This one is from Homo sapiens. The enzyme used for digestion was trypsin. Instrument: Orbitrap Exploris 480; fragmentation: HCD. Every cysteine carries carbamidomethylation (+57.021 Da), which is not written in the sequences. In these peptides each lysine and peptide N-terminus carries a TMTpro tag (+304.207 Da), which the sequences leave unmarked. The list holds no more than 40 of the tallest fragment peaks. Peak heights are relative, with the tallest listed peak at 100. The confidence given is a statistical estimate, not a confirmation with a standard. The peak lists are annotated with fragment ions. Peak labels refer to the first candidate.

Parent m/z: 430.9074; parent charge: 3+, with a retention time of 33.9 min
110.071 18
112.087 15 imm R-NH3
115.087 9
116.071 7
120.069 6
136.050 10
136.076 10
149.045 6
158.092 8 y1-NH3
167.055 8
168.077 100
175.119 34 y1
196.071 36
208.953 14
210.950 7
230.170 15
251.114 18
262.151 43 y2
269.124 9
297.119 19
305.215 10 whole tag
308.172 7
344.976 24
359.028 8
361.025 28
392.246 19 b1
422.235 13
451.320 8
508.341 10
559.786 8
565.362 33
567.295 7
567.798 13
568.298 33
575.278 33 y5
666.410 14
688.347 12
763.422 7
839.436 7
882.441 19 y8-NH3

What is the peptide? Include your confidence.
SPARPSESR, probability 0.99

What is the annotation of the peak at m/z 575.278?
The ion observed at m/z 575.278 is y5. It represents the last 5 residues (PSESR), charge 1+.

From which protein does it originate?
MICAL-like protein 2 (MICALL2, Q8IY33), residues 318 to 326.

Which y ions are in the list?
y1, y2 and y5.